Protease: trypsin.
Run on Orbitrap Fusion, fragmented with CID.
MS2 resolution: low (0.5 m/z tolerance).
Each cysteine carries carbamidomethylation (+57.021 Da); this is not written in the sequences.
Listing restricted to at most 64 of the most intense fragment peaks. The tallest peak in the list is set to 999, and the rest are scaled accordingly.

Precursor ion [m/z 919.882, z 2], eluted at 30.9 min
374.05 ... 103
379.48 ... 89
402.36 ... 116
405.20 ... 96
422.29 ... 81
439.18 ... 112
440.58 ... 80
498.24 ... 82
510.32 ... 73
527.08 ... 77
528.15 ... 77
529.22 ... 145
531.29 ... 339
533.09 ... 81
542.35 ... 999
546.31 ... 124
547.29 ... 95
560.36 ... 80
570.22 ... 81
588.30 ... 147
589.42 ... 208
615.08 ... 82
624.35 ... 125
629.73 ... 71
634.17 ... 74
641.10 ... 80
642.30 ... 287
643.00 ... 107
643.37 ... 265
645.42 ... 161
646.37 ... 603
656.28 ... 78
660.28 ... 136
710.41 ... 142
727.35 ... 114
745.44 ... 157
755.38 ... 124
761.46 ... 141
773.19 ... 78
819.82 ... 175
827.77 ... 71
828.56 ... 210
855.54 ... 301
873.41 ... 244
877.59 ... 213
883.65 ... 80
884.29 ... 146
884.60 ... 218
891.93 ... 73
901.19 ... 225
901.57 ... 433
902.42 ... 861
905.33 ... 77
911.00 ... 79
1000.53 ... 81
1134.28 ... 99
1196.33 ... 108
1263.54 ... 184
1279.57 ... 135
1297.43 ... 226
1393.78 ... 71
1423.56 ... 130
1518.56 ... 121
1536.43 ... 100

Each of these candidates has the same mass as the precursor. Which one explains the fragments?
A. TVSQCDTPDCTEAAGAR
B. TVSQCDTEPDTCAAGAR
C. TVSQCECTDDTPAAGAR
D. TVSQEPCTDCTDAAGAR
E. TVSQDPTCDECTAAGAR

The answer is C. b and y ions that find a matching peak: 5 for A, 5 for B, 12 for C, 7 for D and 6 for E.

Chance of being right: 0.99
Marked peaks:
m/z 542.35: y6
m/z 643.37: y7
m/z 873.41: y9
m/z 1263.54: y12
m/z 1423.56: y13
m/z 819.82: y15++
m/z 1196.33: b10
m/z 1297.43: b11
m/z 1279.57: b11-H2O
m/z 1518.56: b14-H2O
m/z 911.00: prec-H2O++